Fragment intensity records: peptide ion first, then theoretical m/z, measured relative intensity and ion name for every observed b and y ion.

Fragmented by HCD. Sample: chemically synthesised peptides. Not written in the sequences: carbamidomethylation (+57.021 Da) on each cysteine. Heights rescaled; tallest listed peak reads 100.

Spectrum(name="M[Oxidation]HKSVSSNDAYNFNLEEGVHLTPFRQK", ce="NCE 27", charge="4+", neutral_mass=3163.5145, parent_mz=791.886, mass_to_charge=[275.1714, 285.1016, 413.1966, 444.2056, 501.7191, 537.2377, 591.8408, 599.2970, 618.7693, 656.3621, 675.3937, 675.7908, 686.3290, 698.0252, 720.8834, 749.3250, 773.3610, 776.4413, 777.4254, 806.3464, 834.4468, 887.4040, 889.5254, 907.9810, 965.0025, 1002.4309, 1026.5844, 1046.5342, 1073.4680, 1082.0527, 1139.5662, 1182.6742, 1236.5314], rel_int=[3, 12, 6, 6, 67, 73, 6, 6, 39, 12, 24, 39, 6, 9, 27, 21, 9, 18, 42, 9, 85, 9, 6, 73, 100, 9, 9, 64, 24, 15, 6, 3, 3], assignment=["y2", "b2", "b3", "b8^2", "b9^2", "b10^2", "y10^2", "b5", "b11^2", "y11^2", "y5", "b12^2", "b6", "y17^3", "y12^2", "b13^2", "b7", "y6", "y13^2", "b14^2", "y14^2", "b8", "y7", "y15^2", "y16^2", "b9", "y8", "y17^2", "b10", "y18^2", "y19^2", "y10", "b11"])

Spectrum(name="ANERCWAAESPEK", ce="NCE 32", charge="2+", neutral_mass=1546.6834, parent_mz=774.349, mass_to_charge=[147.1128, 276.1554, 373.2082, 444.6927, 460.2402, 471.2310, 480.2112, 544.7325, 588.2485, 589.2828, 617.2877, 631.2617, 660.3199, 701.2962, 731.3570, 817.3410, 888.3781, 917.4363, 959.4152, 1077.4669, 1088.4578, 1175.4899, 1401.5852], rel_int=[27, 10, 100, 2, 66, 6, 3, 3, 2, 12, 9, 3, 17, 2, 11, 13, 30, 2, 32, 3, 83, 80, 18], assignment=["y1", "y2", "y3", "b7^2", "y4", "b4", "b8^2", "b9^2", "b10^2", "y5", "y10^2", "b5", "y6", "b12^2", "y7", "b6", "b7", "y8", "b8", "y9", "b9", "b10", "b12"])

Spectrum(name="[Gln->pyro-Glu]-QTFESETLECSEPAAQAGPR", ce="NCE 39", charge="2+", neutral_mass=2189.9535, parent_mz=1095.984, mass_to_charge=[175.1190, 213.0870, 272.1717, 329.1932, 360.1554, 400.2303, 489.1980, 528.2889, 576.2300, 599.3260, 767.4158, 896.4584, 983.4905, 1143.5211, 1272.5637, 1385.6478, 1486.6954], rel_int=[31, 12, 17, 20, 16, 17, 21, 14, 14, 12, 100, 15, 21, 39, 31, 13, 6], assignment=["y1", "b2", "y2", "y3", "b3", "y4", "b4", "y5", "b5", "y6", "y8", "y9", "y10", "y11", "y12", "y13", "y14"])

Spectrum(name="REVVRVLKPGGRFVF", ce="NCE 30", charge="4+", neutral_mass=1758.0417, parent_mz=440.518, mass_to_charge=[166.0863, 265.1547, 286.1510, 320.6981, 359.9012, 370.2323, 378.9084, 385.2194, 390.2136, 426.7743, 449.9492, 454.2610, 484.2878, 490.8218, 491.9733, 498.9720, 531.9949, 560.3373, 625.3456, 682.3671, 779.4199], rel_int=[49, 2, 4, 13, 13, 7, 3, 5, 46, 26, 13, 1, 7, 100, 3, 18, 26, 2, 8, 36, 21], assignment=["y1", "y2", "b2", "b5^2", "b9^3", "b6^2", "b10^3", "b3", "y7^2", "b7^2", "b12^3", "y8^2", "b4", "b8^2", "y13^3", "b13^3", "b14^3", "y10^2", "y5", "y6", "y7"])

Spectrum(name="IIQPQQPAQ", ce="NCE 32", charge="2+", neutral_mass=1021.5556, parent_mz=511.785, mass_to_charge=[147.0764, 218.1135, 227.1754, 315.1663, 355.2340, 443.2249, 580.3453, 668.3362, 708.4039, 876.4938], rel_int=[100, 31, 20, 70, 28, 7, 12, 17, 32, 5], assignment=["y1", "y2", "b2", "y3", "b3", "y4", "b5", "y6", "b6", "b8"])

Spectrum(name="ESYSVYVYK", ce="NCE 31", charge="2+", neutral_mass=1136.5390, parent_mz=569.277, mass_to_charge=[147.1128, 217.0819, 310.1761, 409.2445, 461.2395, 572.3079, 671.3763, 758.4083, 921.4716, 1008.5037], rel_int=[24, 13, 93, 34, 3, 96, 44, 100, 30, 9], assignment=["y1", "b2", "y2", "y3", "y7^2", "y4", "y5", "y6", "y7", "y8"])

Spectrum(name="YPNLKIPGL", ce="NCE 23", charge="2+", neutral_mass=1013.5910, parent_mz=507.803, mass_to_charge=[132.1019, 261.1234, 286.1761, 375.1663, 377.7447, 399.2602, 413.7447, 426.2711, 442.2554, 488.2504, 527.3552, 616.3453, 640.4392, 729.4294, 754.4822, 851.5349, 883.5036], rel_int=[7, 12, 39, 3, 4, 3, 6, 100, 5, 5, 9, 4, 6, 28, 19, 7, 3], assignment=["y1", "b2", "y3", "b3", "y7^2", "y4", "b7^2", "y8^2", "b8^2", "b4", "y5", "b5", "y6", "b6", "y7", "y8", "b8"])

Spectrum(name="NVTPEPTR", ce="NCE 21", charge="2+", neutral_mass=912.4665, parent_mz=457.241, mass_to_charge=[214.1186, 300.1610, 315.1663, 350.6848, 373.2194, 502.2620, 599.3148, 700.3624], rel_int=[63, 12, 29, 30, 5, 2, 100, 90], assignment=["b2", "y5^2", "b3", "y6^2", "y3", "y4", "y5", "y6"])